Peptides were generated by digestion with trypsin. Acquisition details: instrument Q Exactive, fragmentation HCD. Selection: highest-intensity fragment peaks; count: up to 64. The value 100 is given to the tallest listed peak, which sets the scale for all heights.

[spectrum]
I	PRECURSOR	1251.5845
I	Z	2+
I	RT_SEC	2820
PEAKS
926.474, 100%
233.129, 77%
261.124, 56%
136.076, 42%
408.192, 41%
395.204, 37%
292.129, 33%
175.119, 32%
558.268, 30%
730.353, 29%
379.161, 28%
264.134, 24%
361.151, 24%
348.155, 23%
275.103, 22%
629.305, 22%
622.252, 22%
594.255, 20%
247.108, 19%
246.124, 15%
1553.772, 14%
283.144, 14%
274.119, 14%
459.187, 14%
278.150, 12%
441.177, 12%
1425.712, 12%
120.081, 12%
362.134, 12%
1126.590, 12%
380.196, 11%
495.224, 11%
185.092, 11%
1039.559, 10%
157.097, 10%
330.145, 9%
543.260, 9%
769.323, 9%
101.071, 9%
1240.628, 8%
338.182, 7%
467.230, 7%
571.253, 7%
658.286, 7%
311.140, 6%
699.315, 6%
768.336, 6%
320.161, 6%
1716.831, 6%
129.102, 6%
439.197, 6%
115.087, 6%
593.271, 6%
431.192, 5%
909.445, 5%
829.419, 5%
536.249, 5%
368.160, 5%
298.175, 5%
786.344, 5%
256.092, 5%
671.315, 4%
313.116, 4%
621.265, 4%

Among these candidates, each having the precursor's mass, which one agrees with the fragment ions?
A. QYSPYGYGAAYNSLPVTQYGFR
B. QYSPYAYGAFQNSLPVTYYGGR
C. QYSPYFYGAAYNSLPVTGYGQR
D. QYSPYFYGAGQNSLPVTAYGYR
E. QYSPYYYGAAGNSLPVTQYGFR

QYSPYFYGAGQNSLPVTAYGYR (D). The b and y ion matches total 3 for A, 3 for B, 7 for C, 17 for D and 3 for E.

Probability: 99%
Peaks accounted for: a1 at 101.071; imm(F) at 120.081; imm(Y) at 136.076; int(SP-CO) at 157.097; y1 at 175.119; int(SP) at 185.092; int(PY-CO) at 233.129; int(PY) at 261.124; a2 at 264.134; b2-H2O at 274.119; b2-NH3 at 275.103; int(YF-CO) at 283.144; b2 at 292.129; int(SLP) at 298.175; int(YF) at 311.140; int(YSP-H2O) at 330.145; y2 at 338.182; int(YSP) at 348.155; b3-H2O at 361.151; b3-NH3 at 362.134; int(FYG) at 368.160; b3 at 379.161; y3 at 395.204; int(PYF) at 408.192; int(FYGA) at 439.197; b4-NH3 at 459.187; int(SPYF) at 495.224; y4 at 558.268; int(PYFY) at 571.253; b5-H2O at 621.265; b5-NH3 at 622.252; y5 at 629.305; int(PYFYGA) at 699.315; y6 at 730.353; b6-H2O at 768.336; b6-NH3 at 769.323; b6 at 786.344; y7 at 829.419; y8-NH3 at 909.445; y8 at 926.474; y9 at 1039.559; y10 at 1126.590; y11 at 1240.628; y13 at 1425.712; y15 at 1553.772; y16 at 1716.831